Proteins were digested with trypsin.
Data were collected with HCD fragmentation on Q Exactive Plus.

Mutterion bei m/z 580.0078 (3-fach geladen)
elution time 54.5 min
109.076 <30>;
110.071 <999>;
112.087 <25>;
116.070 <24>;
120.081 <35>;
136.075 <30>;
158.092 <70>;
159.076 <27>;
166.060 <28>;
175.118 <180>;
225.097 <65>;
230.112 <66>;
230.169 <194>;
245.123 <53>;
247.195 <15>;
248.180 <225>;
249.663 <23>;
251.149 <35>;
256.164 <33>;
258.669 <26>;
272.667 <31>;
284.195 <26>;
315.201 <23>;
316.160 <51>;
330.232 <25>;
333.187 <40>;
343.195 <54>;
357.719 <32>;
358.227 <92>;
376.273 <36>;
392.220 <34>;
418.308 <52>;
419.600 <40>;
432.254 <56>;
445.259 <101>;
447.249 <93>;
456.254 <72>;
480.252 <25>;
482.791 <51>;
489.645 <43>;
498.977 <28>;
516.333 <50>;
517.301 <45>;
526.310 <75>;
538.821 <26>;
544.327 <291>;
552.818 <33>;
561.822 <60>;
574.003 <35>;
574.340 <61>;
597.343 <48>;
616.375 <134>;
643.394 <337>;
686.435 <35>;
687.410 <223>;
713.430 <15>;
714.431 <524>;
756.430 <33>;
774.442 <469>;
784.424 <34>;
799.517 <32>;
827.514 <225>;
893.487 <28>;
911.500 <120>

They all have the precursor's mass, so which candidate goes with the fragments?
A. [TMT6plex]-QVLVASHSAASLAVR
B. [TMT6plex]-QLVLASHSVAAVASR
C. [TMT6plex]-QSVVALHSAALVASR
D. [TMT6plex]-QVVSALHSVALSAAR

Chosen: C ([TMT6plex]-QSVVALHSAALVASR).

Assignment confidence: very high
Fragment matches:
- immonium H, 110.071
- b5, 714.431
- y8, 774.442
- b4, 643.394
- b3, 544.327
- b6, 827.514
- y7, 687.410
- tag ion, 230.169
- y1, 175.118
- y6, 616.375
- y9, 911.500
- b2, 445.259
- y9-18^2+, 447.249
- b1, 358.227
- b8^2+, 526.310
- y9^2+, 456.254
- y1-17, 158.092
- internal-SAA, 230.112
- internal-HS, 225.097
- precursor-18^3+ isotope, 574.340
- b9^2+, 561.822
- y4, 432.254
- internal-SAAL, 343.195
- y2-17, 245.123
- y3-17, 316.160
- b7^2+, 482.791
- a3, 516.333
- b10^2+, 597.343
- b8-18^2+, 517.301
- y3, 333.187
- internal-LH, 251.149
- precursor-18^3+, 574.003
- a5, 686.435
- y8-18, 756.430
- b9-18^2+, 552.818
- internal-AAL, 256.164
- a6, 799.517
- y9-18, 893.487
- internal-SA, 159.076
- internal-VAL, 284.195
- immonium R-17, 112.087
- a1, 330.232